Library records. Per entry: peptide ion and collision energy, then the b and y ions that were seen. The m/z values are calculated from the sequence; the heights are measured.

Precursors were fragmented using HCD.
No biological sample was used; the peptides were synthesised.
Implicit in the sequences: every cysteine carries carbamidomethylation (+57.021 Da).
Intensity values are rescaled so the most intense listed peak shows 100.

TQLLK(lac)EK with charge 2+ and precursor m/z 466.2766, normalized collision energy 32
830.498, 3 y6+
785.440, 1 b6+
702.440, 100 y5+
656.398, 1 b5+
589.356, 44 y4+
476.271, 34 y3+
456.282, 1 b4+
415.753, 1 y6++
393.224, 1 b6++
351.723, 1 y5++
343.198, 11 b3+
295.181, 1 y4++
276.155, 13 y2+
230.114, 74 b2+
147.113, 10 y1+

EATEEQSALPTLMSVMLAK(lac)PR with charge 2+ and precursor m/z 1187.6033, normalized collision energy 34
1686.928, 8 y15+
1599.896, 7 y14+
1528.859, 18 y13+
1415.775, 100 y12+
1104.590, 7 y9+
973.550, 8 y8+
959.432, 4 b9+
787.449, 5 y6+
543.325, 8 y4+
472.288, 6 y3+
302.135, 4 b3+
272.172, 17 y2+
201.087, 4 b2+
175.119, 19 y1+

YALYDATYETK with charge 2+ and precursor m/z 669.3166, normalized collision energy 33
1174.563, 2 y10+
1103.526, 8 y9+
990.441, 13 y8+
827.378, 13 y7+
712.351, 4 y6+
641.314, 2 y5+
540.266, 3 y4+
377.203, 2 y3+
348.192, 16 b3+
248.160, 2 y2+
235.108, 100 b2+
147.113, 11 y1+

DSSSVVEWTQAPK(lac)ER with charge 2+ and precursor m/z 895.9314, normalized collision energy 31
1487.701, 1 b13+
1414.733, 3 y11+
1315.664, 78 y10+
1216.596, 70 y9+
1087.553, 77 y8+
901.474, 81 y7+
890.389, 6 b8+
838.418, 1 y14++
800.426, 33 y6+
751.386, 1 y12++
704.310, 16 b7+
672.367, 59 y5+
658.336, 2 y10++
608.801, 3 y9++
601.330, 100 y4+
575.267, 17 b6+
544.280, 1 y8++
504.278, 3 y3+
476.199, 27 b5+
451.241, 2 y7++
377.130, 9 b4+
304.162, 6 y2+
290.098, 7 b3+
203.066, 17 b2+
175.119, 44 y1+

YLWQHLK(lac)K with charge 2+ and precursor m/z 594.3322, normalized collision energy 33
1041.552, 5 b7+
1024.594, 17 y7+
911.510, 100 y6+
841.436, 8 b6+
728.352, 5 b5+
725.430, 27 y5+
597.372, 57 y4+
591.293, 4 b4+
512.801, 21 y7++
463.234, 7 b3+
460.313, 23 y3+
456.259, 31 y6++
347.229, 34 y2+
277.155, 21 b2+
147.113, 27 y1+

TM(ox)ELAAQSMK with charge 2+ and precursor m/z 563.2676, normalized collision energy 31
979.422, 1 b9+
877.445, 100 y8+
748.402, 48 y7+
635.318, 59 y6+
633.291, 1 b6+
564.281, 39 y5+
512.744, 7 y9++
493.244, 15 y4+
491.217, 8 b4+
439.226, 14 y8++
378.133, 28 b3+
365.185, 18 y3+
278.153, 5 y2+
249.090, 90 b2+
147.113, 29 y1+

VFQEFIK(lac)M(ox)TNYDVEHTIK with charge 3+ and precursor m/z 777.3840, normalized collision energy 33
1679.831, 7 y13+
1566.747, 27 y12+
1366.631, 51 y11+
1219.595, 100 y10+
1118.548, 54 y9+
1042.504, 5 y16++
1004.505, 72 y8+
978.475, 10 y15++
913.953, 19 y14++
841.441, 90 y7+
840.419, 16 y13++
783.877, 62 y12++
764.398, 8 b6+
726.414, 48 y6+
683.819, 12 y11++
651.314, 14 b5+
627.346, 40 y5+
610.301, 6 y10++
559.777, 3 y9++
504.245, 20 b4+
502.756, 9 y8++
498.303, 61 y4+
375.203, 33 b3+
363.711, 2 y6++
361.245, 39 y3+
260.197, 16 y2+
247.144, 62 b2+
147.113, 34 y1+

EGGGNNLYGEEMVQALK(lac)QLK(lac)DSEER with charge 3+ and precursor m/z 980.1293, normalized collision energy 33
1662.743, 7 b16+
1588.818, 19 y12+
1549.659, 8 b15+
1460.759, 35 y11+
1389.722, 38 y10+
1350.563, 13 b13+
1276.638, 89 y9+
1251.495, 26 b12+
1120.454, 34 b11+
1076.522, 99 y8+
991.412, 10 b10+
948.463, 80 y7+
835.379, 100 y6+
805.348, 10 b8+
642.284, 12 b7+
638.823, 8 y9++
635.263, 75 y5+
520.236, 67 y4+
433.204, 15 y3+
304.162, 28 y2+
244.093, 6 b3+
187.071, 6 b2+
175.119, 34 y1+

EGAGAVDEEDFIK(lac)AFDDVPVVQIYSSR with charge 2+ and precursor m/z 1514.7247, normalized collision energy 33
1795.922, 27 y15+
1595.806, 28 y14+
1524.769, 21 y13+
1377.701, 26 y12+
1262.674, 19 y11+
1147.647, 33 y10+
1048.579, 100 y9+
852.457, 21 y7+
753.389, 30 y6+
625.330, 18 y5+
512.246, 20 y4+
349.183, 9 y3+
175.119, 6 y1+

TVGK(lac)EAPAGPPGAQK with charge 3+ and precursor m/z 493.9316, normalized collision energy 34
667.341, 6 b14++
640.336, 7 y13++
597.336, 22 y6+
587.304, 12 b5+
500.283, 13 y5+
458.261, 49 b4+
403.230, 11 y4+
346.208, 18 y3+
299.171, 9 y6++
258.145, 100 b3+
201.123, 82 b2+
147.113, 83 y1+